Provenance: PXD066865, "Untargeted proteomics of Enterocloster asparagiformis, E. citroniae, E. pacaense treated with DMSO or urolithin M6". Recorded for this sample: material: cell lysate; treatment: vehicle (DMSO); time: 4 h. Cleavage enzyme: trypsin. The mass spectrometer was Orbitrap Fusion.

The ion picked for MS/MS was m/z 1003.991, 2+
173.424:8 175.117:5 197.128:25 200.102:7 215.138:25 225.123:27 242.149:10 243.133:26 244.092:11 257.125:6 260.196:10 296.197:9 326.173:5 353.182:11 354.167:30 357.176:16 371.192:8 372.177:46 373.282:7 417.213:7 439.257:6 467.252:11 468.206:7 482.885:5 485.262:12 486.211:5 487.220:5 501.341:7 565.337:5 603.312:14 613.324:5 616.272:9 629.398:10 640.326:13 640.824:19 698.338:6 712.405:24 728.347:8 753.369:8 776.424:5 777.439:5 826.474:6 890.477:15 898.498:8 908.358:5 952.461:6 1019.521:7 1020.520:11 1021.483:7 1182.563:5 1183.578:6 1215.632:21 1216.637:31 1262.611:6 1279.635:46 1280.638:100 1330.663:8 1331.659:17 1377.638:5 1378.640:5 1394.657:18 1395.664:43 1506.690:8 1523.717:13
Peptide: EIELQDPYENM(+15.99)GAQLIK
Confidence: confident, 99%
PTMs: oxidation on M11
Molecular formula: C87H139N21O31S
Matched intensity: 53%
Cleavages seen: 12 of 16
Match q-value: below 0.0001
Species: Enterocloster hominis
Precursor neutral mass: 2005.967 Da
Residues the ladder does not order: E1-I2, P7-Y8, G12-A13, I16-K17
Fragment annotation: 260.20 -> y2; 373.28 -> y3; 501.34 -> y4; 629.40 -> y6; 776.42 -> y7; 890.48 -> y8; 1019.52 -> y9; 1279.64 -> y11; 640.33 -> y11++; 1394.66 -> y12; 243.13 -> b2; 372.18 -> b3; 485.26 -> b4; 613.32 -> b5; 728.35 -> b6; 826.47 -> y8-CH4SO; 1215.63 -> y11-CH4SO; 1262.61 -> y11-NH3; 1330.66 -> y12-CH4SO; 1377.64 -> y12-NH3; 225.12 -> b2-H2O; 354.17 -> b3-H2O; 467.25 -> b4-H2O; 215.14 -> a2; 257.13 -> int GAQ; 353.18 -> int ELQ-H2O; 357.18 -> int LQD; 371.19 -> int ELQ; 640.82 -> y11++ M+1; 1216.64 -> y11-CH4SO M+1; 1378.64 -> y12-NH3 M+1